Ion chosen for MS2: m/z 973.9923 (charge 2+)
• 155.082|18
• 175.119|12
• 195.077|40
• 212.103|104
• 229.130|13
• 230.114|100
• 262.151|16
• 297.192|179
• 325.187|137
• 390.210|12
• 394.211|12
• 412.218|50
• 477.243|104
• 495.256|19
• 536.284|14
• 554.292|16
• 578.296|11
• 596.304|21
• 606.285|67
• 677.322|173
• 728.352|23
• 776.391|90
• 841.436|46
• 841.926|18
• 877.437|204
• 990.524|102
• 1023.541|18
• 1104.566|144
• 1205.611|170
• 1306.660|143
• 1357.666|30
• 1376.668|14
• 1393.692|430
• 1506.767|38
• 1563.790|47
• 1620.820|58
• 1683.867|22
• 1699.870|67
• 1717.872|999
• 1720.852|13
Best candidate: TQPGGISTTNLTVAESQSR (secure)
Modifications: none
Elemental formula: C79H135N25O32
Theoretical neutral mass: 1945.9705 Da
Precursor error: -0.2 ppm
Backbone bonds with an ion: 17 of 18
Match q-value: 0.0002
From protein: Inorganic pyrophosphatase (BJF96_g1998, A0A2J8CCJ2)
Protein positions: 237-255
Precursor neutral mass: 1945.970 Da
Order not fixed by the main ion series: T1-Q2
What each peak is:
1717.872: y17
1393.692: y13
877.437: y8
677.322: y6
1205.611: y11
1104.566: y10
1306.660: y12
325.187: internal-PGGI
477.243: y4
212.103: b2-H2O
990.524: y9
230.114: b2
776.391: y7
1699.870: y17-H2O
606.285: y5
1620.820: y16
412.218: internal-PGGIS
1563.790: y15
1506.767: y14
155.082: internal-PG
262.151: y2
554.292: b6
1376.668: y13-NH3
536.284: b6-H2O
175.119: y1
390.210: y3

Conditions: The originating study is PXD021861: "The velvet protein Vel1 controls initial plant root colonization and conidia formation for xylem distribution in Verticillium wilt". Derived from Verticillium dahliae JR2. The peptides come from proteins digested with trypsin. Spectra from Q Exactive HF. The software merged each recognised isotope cluster into one peak at charge 1.